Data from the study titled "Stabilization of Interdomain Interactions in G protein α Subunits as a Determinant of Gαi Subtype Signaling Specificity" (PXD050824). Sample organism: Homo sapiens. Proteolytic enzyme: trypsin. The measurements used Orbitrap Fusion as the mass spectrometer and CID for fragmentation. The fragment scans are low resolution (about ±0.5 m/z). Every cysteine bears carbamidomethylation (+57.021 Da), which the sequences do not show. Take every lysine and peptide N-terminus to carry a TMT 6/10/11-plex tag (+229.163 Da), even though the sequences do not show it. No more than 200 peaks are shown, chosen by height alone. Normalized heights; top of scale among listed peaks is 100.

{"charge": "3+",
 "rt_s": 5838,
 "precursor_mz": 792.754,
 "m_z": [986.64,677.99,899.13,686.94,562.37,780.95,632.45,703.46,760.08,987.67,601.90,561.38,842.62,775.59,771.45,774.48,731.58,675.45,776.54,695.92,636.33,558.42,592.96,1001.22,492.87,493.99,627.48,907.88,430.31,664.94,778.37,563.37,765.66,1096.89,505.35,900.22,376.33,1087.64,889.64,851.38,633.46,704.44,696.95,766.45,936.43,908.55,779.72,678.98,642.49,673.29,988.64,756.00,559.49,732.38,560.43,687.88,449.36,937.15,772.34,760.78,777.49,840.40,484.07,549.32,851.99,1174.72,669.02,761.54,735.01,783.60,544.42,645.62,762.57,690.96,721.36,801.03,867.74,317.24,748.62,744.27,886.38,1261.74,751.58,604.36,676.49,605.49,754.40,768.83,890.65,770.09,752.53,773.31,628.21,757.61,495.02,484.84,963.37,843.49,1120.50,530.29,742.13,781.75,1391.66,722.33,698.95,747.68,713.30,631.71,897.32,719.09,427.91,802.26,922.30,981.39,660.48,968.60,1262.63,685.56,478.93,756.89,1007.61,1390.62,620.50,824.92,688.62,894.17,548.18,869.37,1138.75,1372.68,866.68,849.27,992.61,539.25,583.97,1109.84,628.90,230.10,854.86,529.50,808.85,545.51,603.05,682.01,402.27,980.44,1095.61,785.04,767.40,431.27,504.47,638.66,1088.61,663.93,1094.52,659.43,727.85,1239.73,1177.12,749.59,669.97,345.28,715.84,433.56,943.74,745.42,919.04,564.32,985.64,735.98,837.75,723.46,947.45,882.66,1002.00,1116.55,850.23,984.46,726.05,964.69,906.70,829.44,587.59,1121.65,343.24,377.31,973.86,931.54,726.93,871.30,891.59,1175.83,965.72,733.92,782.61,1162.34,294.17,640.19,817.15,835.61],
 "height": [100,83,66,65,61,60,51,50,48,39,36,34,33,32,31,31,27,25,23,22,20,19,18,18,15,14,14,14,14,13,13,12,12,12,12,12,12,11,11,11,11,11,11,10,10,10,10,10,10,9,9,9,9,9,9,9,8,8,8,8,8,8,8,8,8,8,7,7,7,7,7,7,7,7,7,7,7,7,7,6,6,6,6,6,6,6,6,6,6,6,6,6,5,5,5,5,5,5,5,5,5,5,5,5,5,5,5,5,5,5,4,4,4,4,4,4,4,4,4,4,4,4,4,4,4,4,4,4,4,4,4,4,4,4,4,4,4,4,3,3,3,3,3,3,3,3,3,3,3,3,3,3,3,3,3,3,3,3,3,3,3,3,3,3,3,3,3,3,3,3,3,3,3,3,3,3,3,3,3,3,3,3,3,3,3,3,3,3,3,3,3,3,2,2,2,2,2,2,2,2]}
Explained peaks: 376.33 y_1; 505.35 y_2; 562.37 y_3; 675.45 y_4; 776.54 y_5; 889.64 y_6; 986.64 y_7; 1087.64 y_8; 1174.72 y_9; 1261.74 y_10; 449.36 b_6 2+; 984.46 b_7; 492.87 b_7 2+; 558.42 b_8 2+; 601.90 b_9 2+; 1390.62 b_11; 695.92 b_11 2+; 851.38 b_14 2+; 936.43 b_16 2+; 1001.22 b_17 2+; 731.58 y_12-H2O 2+; 592.96 b_9-H2O 2+; 636.33 b_10-H2O 2+; 686.94 b_11-H2O 2+; 842.62 b_14-H2O 2+; 899.13 b_15-H2O 2+; 907.88 b_15 2+ or y_15-H2O 2+; 377.31 y_1 iso1; 563.37 y_3 iso1; 676.49 y_4 iso1; 777.49 y_5 iso1; 890.65 y_6 iso1; 987.67 y_7 iso1; 1088.61 y_8 iso1; 1175.83 y_9 iso1; 1262.63 y_10 iso1
Putative peptide: NISSEHSMSSTPLTIGEK, 99%
Modified residues: only the fixed ones
Monoisotopic mass: 2375.2408 Da
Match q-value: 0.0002
Source protein: Bone morphogenetic protein receptor type-2 (BMPR2, Q13873)
Species: Homo sapiens
Observed mass: 2375.240 Da
Order not fixed by the main ion series: N1-H6